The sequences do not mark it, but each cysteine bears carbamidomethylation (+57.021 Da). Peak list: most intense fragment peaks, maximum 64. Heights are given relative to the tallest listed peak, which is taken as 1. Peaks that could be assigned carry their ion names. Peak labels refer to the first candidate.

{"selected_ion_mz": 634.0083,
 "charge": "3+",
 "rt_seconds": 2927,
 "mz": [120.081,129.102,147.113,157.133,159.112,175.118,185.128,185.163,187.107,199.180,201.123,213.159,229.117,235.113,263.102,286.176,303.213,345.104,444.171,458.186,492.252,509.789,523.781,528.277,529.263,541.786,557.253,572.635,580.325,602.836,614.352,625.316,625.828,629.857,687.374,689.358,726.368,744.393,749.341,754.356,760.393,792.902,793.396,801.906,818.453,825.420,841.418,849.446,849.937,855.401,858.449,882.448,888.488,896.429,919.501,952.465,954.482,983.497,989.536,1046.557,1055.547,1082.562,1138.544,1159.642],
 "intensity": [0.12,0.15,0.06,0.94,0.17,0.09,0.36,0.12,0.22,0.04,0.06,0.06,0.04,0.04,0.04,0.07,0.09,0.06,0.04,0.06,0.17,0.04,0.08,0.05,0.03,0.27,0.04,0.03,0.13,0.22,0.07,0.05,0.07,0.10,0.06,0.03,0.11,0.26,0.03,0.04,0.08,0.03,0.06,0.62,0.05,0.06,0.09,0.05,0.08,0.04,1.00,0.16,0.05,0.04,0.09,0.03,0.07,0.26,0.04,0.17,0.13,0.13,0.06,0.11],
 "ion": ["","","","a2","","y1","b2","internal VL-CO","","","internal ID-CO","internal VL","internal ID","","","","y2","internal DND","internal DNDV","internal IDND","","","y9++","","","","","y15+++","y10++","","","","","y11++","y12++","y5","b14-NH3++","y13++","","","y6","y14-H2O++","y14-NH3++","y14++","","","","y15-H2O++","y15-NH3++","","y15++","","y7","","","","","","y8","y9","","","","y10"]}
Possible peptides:
1) AIIDNDVLGTKAEQEKR (confidence 0.99)
Modified residues: none | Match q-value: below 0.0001 | Measured neutral mass: 1899.003 Da
Likely co-fragmented peptide: SVVTGVEM[Oxidation]FRK (2+, m/z 634.83): 147.11 (y1), 187.11 (b2), 286.18 (b3), 882.45 (y7), 983.50 (y8), 1082.56 (y9)

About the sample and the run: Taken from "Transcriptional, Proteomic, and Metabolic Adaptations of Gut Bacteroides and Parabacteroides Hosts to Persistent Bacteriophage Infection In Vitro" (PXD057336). Pellets and lyophilized supernatants were lysed in SDS/TEAB, reduced with DTT, alkylated with IAA and trypsin-digested on S-Trap columns. 1D nanoLC-MS/MS ran on a 75 cm C18 column with a 140 min gradient on an Orbitrap Exploris 480, top-15 DDA. Proteins were proteolysed with trypsin. Which instrument and fragmentation? Orbitrap Exploris 480 and HCD.